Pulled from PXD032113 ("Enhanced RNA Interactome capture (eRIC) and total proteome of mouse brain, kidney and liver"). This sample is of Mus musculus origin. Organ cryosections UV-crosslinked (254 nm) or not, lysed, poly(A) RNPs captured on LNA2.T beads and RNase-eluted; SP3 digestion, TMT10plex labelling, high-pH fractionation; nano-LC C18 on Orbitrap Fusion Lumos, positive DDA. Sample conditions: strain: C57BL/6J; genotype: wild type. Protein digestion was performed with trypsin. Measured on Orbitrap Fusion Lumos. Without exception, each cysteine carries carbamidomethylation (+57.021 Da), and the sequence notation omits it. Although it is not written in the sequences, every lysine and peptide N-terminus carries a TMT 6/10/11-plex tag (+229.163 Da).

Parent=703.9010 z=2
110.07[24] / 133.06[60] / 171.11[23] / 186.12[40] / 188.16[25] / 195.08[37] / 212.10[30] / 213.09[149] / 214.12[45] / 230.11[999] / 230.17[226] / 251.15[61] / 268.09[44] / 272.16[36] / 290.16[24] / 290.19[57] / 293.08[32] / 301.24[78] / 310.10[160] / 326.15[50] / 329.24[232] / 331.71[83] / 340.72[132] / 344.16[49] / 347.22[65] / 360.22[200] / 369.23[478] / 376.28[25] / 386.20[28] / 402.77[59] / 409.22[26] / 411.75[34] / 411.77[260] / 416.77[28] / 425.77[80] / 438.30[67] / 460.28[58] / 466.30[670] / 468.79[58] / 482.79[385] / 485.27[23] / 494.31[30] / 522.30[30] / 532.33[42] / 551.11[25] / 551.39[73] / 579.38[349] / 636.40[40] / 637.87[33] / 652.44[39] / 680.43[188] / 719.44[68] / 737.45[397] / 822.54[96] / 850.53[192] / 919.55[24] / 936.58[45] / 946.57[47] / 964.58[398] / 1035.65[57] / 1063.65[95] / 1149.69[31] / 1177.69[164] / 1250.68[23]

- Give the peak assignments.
  y1+ +N (133.06); y2+ +P (230.11); y3+ +N (344.16); b1+ +V (329.24); b2+ +H (466.30); b3+ +L (579.38); b4+ +T (680.43); b5+ +G (737.45); b5++ (369.23); b6+ +I (850.53); b6++ (425.77); b7+ +N (964.58); b7++ (482.79); b8+ +V (1063.65); b8++ (532.33); b9+ +N (1177.69); b10++ +P (637.87); y2-H2O+ (212.10); y2-NH3+ (213.09); y3-H2O+ (326.15); b5-H2O+ (719.44); b5-H2O++ (360.22); b6-H2O++ (416.77); b7-H2O+ (946.57); a1+ (301.24); a2+ (438.30); a3+ (551.39); a4+ (652.44); a6+ (822.54); a7+ (936.58); a8+ (1035.65); a9+ (1149.69); int. GI (171.11); int. NV-CO (186.12); int. NV (214.12); int. HL (251.15); int. LTG (272.16); int. TGIN (386.20); int. HLTG (409.22); imm(H) (110.07); intact tag (230.17)

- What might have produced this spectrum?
  VHLTGINVNPN, confident